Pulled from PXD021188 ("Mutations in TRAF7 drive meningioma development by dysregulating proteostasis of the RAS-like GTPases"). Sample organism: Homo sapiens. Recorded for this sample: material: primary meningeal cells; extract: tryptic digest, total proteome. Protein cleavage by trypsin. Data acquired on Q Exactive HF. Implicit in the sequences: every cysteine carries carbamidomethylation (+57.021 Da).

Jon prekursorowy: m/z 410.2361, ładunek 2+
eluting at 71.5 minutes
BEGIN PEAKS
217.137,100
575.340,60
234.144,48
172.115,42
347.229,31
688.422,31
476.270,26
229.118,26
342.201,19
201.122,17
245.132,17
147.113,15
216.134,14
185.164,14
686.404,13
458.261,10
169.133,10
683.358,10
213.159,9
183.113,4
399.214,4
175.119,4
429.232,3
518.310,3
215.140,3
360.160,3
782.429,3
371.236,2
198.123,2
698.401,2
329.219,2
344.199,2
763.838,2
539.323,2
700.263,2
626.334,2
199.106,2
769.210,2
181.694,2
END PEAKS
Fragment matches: 217.137 is a2; 575.340 is y5; 234.144 is y2; 347.229 is y3; 688.422 is y6; 476.270 is y4; 229.118 is internal-VE; 342.201 is internal-LVE; 201.122 is internal-LS; 245.132 is b2; 147.113 is y1; 216.134 is y2-H2O; 185.164 is internal-LV-CO; 458.261 is y4-H2O; 213.159 is internal-LV; 183.113 is internal-LS-H2O; 429.232 is internal-VELS; 329.219 is y3-H2O; 344.199 is b3
Peptide call: MLVELSK [moderate] or LMVELSK [very weak]
The evidence is split between these peptides.
Observed mass: 818.458 Da